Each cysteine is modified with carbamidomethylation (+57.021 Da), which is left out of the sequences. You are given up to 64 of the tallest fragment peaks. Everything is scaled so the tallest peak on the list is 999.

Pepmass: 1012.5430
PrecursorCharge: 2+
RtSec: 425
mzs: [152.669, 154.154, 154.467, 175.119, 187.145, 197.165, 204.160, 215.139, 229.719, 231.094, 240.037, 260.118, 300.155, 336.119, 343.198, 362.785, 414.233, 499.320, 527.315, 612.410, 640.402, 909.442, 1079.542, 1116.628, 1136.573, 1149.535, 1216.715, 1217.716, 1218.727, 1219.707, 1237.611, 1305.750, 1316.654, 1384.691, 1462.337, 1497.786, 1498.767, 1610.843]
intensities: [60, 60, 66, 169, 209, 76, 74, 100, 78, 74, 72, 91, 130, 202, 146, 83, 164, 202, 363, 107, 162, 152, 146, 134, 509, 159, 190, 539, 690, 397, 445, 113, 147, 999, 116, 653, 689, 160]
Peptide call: KVDAIIFTGGLGENYSALR (prob. 0.80) / KVDAILFTGGLGENYSALR (prob. 0.15)
The sequence fits with Ile and with Leu.
Precursor neutral mass: 2023.071 Da
Peak labels (first sequence): y1+ = 175.12; DAI internal = 300.16; b3+ = 343.20; b4+ = 414.23; a5+ = 499.32; b5+ = 527.32; a6+ = 612.41; b6+ = 640.40; y8+ = 909.44; y10+ = 1079.54; y11+ = 1136.57; y12+ = 1237.61; y13+ = 1384.69; y14+ = 1497.79; y14+ isotope = 1498.77; y15+ = 1610.84

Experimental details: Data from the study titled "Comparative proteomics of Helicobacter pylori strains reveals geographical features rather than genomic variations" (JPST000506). Conditions of this sample: organism: Helicobacter pylori. enzyme=trypsin.